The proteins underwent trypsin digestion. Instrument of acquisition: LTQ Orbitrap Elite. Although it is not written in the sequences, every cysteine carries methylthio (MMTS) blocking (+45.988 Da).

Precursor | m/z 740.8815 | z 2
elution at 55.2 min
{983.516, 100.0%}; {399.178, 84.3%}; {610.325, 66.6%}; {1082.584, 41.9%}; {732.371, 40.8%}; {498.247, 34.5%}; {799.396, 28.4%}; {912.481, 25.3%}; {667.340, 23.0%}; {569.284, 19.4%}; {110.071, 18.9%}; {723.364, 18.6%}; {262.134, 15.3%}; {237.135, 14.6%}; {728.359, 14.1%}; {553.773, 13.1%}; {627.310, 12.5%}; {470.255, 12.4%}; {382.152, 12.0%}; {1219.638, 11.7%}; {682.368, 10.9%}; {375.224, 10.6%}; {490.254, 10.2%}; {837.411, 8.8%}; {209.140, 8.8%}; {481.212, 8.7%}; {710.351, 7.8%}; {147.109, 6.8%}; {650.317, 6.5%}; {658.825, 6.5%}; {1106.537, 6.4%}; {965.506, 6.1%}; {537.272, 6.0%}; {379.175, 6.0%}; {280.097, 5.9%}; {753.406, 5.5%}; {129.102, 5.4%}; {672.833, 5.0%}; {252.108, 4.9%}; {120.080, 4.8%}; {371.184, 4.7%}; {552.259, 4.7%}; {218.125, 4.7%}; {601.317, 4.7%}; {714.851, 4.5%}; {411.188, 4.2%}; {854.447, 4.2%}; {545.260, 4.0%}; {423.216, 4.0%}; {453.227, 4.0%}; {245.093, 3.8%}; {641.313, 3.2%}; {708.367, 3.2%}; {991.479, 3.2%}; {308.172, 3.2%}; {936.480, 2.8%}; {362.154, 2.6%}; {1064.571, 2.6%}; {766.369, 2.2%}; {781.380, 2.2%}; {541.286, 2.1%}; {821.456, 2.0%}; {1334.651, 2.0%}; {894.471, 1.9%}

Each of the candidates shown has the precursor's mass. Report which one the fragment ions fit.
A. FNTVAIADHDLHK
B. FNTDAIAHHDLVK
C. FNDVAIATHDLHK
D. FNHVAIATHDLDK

Candidate D: FNHVAIATHDLDK. The counts of b and y ions that match are 4 for A, 4 for B, 4 for C and 17 for D.

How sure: 0.99
Ion assignments:
| m/z | ion |
|---|---|
| 375.224 | y3+ |
| 490.254 | y4+ |
| 627.310 | y5+ |
| 728.359 | y6+ |
| 799.396 | y7+ |
| 912.481 | y8+ |
| 983.516 | y9+ |
| 1082.584 | y10+ |
| 399.178 | b3+ |
| 498.247 | b4+ |
| 569.284 | b5+ |
| 682.368 | b6+ |
| 753.406 | b7+ |
| 854.447 | b8+ |
| 1106.537 | b10+ |
| 553.773 | b10++ |
| 1334.651 | b12+ |
| 129.102 | y1-H2O+ |
| 710.351 | y6-H2O+ |
| 781.380 | y7-H2O+ |
| 894.471 | y8-H2O+ |
| 965.506 | y9-H2O+ |
| 1064.571 | y10-H2O+ |
| 245.093 | b2-NH3+ |
| 382.152 | b3-NH3+ |
| 552.259 | b5-NH3+ |
| 545.260 | b10-NH3++ |
| 658.825 | b12-H2O++ |
| 371.184 | a3+ |
| 470.255 | a4+ |
| 541.286 | a5+ |
| 732.371 | p-NH3++ |
| 209.140 | internal-HV-CO |
| 237.135 | internal-HV |
| 252.108 | internal-NH |
| 308.172 | internal-HVA |
| 110.071 | imm. H |
| 120.080 | imm. F |